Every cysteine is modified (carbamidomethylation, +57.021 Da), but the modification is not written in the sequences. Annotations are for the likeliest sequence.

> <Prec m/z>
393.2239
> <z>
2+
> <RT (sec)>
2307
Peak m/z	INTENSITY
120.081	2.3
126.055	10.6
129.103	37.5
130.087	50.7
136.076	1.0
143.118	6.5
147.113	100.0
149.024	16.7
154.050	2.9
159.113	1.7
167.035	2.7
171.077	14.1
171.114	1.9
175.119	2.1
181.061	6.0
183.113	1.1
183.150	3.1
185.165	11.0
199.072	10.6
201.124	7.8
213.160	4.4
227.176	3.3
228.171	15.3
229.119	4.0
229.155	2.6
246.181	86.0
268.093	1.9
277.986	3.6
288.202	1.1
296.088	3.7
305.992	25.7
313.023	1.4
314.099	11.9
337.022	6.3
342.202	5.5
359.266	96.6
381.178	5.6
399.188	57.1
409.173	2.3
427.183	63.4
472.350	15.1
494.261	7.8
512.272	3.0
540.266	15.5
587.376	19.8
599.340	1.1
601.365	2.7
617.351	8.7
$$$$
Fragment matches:
147.113	y1
246.181	y2
359.266	y3
472.350	y4
587.376	y5
199.072	b2
314.099	b3
427.183	b4
540.266	b5
129.103	y1-H2O
130.087	y1-NH3
228.171	y2-H2O
229.155	y2-NH3
181.061	b2-H2O
296.088	b3-H2O
409.173	b4-H2O
171.077	a2
399.188	a4
512.272	a5
185.165	internal LV-CO
201.124	internal DL-CO
213.160	internal LV
227.176	internal LL
229.119	internal DL
342.202	internal DLL
Match: (pyro)-QSDLLVK [0.99]
Mods: cyclisation to pyroglutamate on the N-terminus | Elemental formula: C35H60N8O12 | Bond coverage: 5 of 6

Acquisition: Sample: Homo sapiens. Digestion of the proteins employed trypsin. MS/MS fragmentation: HCD.